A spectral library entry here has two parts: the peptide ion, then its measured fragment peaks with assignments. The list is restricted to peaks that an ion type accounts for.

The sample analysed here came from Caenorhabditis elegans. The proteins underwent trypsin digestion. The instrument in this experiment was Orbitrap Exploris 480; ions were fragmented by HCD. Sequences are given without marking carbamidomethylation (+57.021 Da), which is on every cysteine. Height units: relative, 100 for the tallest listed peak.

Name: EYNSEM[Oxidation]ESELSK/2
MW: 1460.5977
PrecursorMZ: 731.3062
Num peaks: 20
129.101 21 y1-18
136.075 29 imm. Y
147.112 34 y1
202.081 20 internal-NS
234.143 64 y2
265.117 100 a2
275.100 27 b2-18
293.112 28 b2
347.227 23 y3
389.142 39 b3-18
563.304 26 y5
576.742 19 y10-17^2
585.254 15 y10^2
692.341 31 y6
839.372 54 y7
968.416 31 y8
991.454 32 y9-64
1055.450 38 y9
1105.488 24 y10-64
1169.480 51 y10
How sure: secure